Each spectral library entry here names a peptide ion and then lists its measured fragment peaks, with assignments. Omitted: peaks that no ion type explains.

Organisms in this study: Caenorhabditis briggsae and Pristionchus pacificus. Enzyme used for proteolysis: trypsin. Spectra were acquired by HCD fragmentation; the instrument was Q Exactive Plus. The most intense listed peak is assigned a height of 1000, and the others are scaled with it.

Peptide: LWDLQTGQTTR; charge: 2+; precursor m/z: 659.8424
1019.512;1000 "y9", 415.198;617 "b3", 663.342;512 "y6", 272.176;485 "a2", 791.401;464 "y7"
300.171;433 "b2", 904.485;293 "y8", 562.295;260 "y5", 302.114;163 "internal WD", 159.092;128 "immonium W"
175.119;75 "y1", 377.215;74 "y3", 1002.491;69 "y9-NH3", 594.788;63 "y10-NH3++", 774.377;62 "y7-NH3"
500.285;55 "a4", 1205.586;54 "y10", 201.124;50 "internal DL-CO", 603.299;50 "y10++", 276.166;50 "y2"
528.280;48 "b4", 1001.502;48 "y9-H2O", 505.272;37 "y4", 543.257;36 "internal WDLQ", 594.294;35 "y10-H2O++"
650.836;35 "p-H2O++", 242.150;33 "internal LQ", 229.119;31 "internal DL", 656.343;31 "b5", 773.390;30 "y7-H2O"
101.072;27 "immonium Q", 357.178;26 "internal DLQ", 757.382;23 "b6", 387.201;21 "a3", 645.331;20 "y6-H2O"
646.320;16 "y6-NH3", 443.742;15 "y8-H2O++", 887.461;14 "y8-NH3", 886.476;14 "y8-H2O", 452.748;13 "y8++"
Confidence: 0.99

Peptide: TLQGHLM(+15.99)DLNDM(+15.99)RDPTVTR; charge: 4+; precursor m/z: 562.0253
187.144;1000 "a2", 496.254;246 "y8++", 677.652;241 "y17+++", 215.139;175 "b2", 573.338;161 "y5"
464.255;142 "y8-CH4SO++", 634.967;137 "y16+++", 715.346;112 "y18+++", 615.959;86 "y15+++", 822.904;67 "y14-CH4SO++"
667.329;58 "y11++", 854.904;56 "y14++", 766.360;55 "y13-CH4SO++", 175.119;51 "y1", 610.791;50 "y10++"
798.357;50 "y13++", 578.789;36 "y10-CH4SO++", 323.146;35 "internal QGH"
Confidence: 0.99